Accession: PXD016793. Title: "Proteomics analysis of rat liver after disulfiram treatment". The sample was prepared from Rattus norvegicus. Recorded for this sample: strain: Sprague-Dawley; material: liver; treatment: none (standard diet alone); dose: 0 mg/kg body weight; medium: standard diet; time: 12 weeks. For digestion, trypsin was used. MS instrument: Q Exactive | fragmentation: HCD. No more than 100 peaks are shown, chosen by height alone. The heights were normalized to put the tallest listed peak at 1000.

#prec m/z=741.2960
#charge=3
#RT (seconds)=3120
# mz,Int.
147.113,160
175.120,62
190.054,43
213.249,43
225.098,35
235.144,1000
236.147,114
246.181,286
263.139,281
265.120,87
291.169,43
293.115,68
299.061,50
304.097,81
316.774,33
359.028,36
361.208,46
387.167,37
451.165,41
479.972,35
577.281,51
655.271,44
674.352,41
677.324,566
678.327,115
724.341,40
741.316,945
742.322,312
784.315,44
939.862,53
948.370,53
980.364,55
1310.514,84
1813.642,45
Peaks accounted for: y1 147.113, internal HS 225.098, a2 235.144, a2 13C 236.147, y2 246.181, b2 263.139, internal YE-CO 265.120, internal YE 293.115, y3 361.208, y5 655.271, y6 784.315, y16-CH4SO²⁺ 948.370, y16²⁺ 980.364, b11 1310.514, y15-NH3 1813.642
Rank 1: VYEGMMHSSC[Carbamidomethyl]QQEM[Oxidation]M[Oxidation]DVK [70%]